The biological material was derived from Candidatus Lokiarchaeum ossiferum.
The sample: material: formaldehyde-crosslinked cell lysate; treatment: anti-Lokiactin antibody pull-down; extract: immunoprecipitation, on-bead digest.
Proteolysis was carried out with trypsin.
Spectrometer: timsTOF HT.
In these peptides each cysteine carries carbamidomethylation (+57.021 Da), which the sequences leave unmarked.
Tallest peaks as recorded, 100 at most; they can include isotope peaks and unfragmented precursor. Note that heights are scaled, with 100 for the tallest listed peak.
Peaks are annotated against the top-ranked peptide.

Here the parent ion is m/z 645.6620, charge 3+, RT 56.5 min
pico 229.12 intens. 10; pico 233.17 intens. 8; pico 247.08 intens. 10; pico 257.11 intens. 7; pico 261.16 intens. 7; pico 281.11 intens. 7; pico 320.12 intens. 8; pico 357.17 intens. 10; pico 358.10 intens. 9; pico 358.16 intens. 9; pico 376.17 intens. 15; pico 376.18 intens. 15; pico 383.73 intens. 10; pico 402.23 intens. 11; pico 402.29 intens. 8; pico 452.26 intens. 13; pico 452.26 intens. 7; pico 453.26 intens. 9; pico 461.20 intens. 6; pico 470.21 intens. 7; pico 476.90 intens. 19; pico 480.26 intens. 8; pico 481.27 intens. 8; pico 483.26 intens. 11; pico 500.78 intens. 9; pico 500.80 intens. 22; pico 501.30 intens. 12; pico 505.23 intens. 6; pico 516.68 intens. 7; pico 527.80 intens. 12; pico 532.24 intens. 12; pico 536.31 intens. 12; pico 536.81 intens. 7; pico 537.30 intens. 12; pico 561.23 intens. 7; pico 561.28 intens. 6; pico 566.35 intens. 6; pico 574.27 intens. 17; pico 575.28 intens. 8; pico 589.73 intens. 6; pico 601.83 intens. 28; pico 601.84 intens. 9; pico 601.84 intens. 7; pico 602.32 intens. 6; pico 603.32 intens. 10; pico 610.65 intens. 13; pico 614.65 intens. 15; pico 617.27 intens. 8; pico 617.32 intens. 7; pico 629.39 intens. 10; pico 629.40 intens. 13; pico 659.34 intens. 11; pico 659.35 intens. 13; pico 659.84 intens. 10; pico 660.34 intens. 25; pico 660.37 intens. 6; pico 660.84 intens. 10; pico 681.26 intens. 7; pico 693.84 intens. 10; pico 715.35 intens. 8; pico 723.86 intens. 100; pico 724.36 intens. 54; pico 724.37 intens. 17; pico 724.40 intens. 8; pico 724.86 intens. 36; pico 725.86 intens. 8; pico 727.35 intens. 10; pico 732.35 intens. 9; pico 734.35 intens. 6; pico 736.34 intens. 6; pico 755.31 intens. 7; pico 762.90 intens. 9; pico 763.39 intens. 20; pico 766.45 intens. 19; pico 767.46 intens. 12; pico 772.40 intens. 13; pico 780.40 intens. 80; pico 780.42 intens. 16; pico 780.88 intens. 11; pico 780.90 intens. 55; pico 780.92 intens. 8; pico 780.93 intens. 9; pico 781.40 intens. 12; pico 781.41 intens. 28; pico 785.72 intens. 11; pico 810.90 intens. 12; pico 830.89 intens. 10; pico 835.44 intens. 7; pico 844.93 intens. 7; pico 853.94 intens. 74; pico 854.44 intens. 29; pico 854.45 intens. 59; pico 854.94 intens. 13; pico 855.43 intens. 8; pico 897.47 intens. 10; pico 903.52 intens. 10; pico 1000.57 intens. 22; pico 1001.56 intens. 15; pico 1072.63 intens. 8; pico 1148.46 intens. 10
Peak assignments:
229.12,b2
376.18,b3
383.73,y6(2+)
452.26,y7(2+)
500.78,y8(2+)
505.23,int. FLED
527.80,y9-17(2+)
536.31,y9(2+)
536.81,y9(2+) isotope
601.83,y10(2+)
629.39,y5
659.34,y11(2+)
659.84,y11(2+) isotope
715.35,y12-17(2+)
723.86,y12(2+)
724.36,y12(2+) isotope
724.86,y12(2+) 2nd isotope
766.45,y6
780.40,y13(2+)
780.90,y13(2+) isotope
844.93,y14-18(2+)
853.94,y14(2+)
854.44,y14(2+) isotope
854.45,y14(2+) isotope
854.94,y14(2+) 2nd isotope
903.52,y7
1000.57,y8
1001.56,y8 isotope
Best hit: DLFLEDMAPHHLDLIR (99%)
Calculated monoisotopic mass: 1933.9720 Da
Precursor error: -4.1 ppm
Explained intensity: 50%
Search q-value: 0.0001
Residues the ladder does not order: D1-L2, L12-R16